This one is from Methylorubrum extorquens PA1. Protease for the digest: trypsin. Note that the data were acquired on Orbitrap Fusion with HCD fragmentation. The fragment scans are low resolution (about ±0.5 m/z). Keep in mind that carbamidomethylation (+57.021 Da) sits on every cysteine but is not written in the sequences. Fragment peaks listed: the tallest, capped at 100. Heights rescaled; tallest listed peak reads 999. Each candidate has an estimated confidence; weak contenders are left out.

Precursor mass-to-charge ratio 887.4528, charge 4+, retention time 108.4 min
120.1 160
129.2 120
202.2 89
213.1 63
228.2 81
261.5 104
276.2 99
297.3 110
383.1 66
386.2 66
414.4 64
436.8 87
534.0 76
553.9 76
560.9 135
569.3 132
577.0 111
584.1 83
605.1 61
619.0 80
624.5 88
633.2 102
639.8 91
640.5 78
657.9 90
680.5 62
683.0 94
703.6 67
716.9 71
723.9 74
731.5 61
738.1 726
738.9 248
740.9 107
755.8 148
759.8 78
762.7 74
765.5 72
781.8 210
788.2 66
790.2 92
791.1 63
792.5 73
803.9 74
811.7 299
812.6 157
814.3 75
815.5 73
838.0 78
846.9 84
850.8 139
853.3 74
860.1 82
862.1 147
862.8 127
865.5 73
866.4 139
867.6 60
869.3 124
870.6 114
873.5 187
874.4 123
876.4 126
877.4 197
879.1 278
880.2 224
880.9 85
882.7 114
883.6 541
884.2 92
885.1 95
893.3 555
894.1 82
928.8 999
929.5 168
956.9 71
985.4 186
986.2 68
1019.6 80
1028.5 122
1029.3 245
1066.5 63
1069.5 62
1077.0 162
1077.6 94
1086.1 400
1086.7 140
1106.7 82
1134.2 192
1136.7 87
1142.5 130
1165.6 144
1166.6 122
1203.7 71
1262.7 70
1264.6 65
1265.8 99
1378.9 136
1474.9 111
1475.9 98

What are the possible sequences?
FKLGDGSDMDVVLNSLAYFPVATGEEFRDLLK (99%)

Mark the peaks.
120.1 imm F, 276.2 b2, 553.9 y9++, 639.8 y11++, 738.1 y13++, 790.2 b15++, 792.5 a8, 811.7 y14++, 846.9 b16++, 866.4 y23+++, 893.3 y15++, 928.8 y16++, 985.4 y17++, 1066.5 b10, 1106.7 y9, 1142.5 y20++, 1165.6 b11, 1166.6 b11 isotope, 1264.6 b12, 1378.9 b26++, 1474.9 y13, 1475.9 y13 isotope